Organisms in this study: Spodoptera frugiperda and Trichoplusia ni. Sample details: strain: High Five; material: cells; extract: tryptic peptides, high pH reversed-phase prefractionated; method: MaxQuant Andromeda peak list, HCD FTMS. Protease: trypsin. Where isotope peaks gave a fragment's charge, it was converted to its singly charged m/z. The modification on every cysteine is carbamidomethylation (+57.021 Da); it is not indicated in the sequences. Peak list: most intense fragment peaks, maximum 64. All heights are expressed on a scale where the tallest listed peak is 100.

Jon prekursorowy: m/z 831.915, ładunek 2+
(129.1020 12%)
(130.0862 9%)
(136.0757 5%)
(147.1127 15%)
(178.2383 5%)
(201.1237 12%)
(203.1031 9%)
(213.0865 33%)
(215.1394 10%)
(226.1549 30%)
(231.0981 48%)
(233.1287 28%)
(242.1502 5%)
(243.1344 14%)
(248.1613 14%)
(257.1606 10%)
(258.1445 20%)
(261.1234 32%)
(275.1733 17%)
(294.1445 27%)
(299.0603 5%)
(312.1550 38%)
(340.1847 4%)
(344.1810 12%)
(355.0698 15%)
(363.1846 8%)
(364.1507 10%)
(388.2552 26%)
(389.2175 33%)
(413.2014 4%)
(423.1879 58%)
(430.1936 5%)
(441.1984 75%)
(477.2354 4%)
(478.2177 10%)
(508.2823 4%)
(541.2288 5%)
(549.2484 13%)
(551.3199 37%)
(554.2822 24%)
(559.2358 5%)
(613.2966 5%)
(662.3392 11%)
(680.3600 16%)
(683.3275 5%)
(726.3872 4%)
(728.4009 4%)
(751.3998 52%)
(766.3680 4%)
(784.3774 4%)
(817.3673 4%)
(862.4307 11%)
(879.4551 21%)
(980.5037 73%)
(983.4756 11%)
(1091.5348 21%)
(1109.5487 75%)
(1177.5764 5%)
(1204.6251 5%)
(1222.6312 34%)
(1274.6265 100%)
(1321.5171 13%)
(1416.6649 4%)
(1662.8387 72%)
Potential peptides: {"[Gln->pyro-Glu]-QVTELETQAEYLQK": "near certain"}
PTMs: cyclisation to pyroglutamate on the N-terminus
Cleavages seen: 11 of 13
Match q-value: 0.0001
Precursor neutral mass: 1661.815 Da
Fragment assignments:
129.1020: y1-H2O
130.0862: y1-NH3
136.0757: immonium Y
147.1127: y1
201.1237: internal VT
203.1031: internal TE-CO
213.0865: internal TE-H2O
215.1394: internal EL-CO
231.0981: internal TE
242.1502: internal LQ
243.1344: internal EL
257.1606: y2-H2O
258.1445: y2-NH3
275.1733: y2
294.1445: b3-H2O
312.1550: b3
344.1810: internal TEL
364.1507: internal AEY
388.2552: y3
413.2014: a4
423.1879: b4-H2O
430.1936: internal ETQA
441.1984: b4
477.2354: internal AEYL
551.3199: y4
554.2822: b5
680.3600: y5
683.3275: b6
751.3998: y6
766.3680: b7-H2O
784.3774: b7
862.4307: y7-NH3
879.4551: y7
980.5037: y8
983.4756: b9
1091.5348: y9-H2O
1109.5487: y9
1204.6251: y10-H2O
1222.6312: y10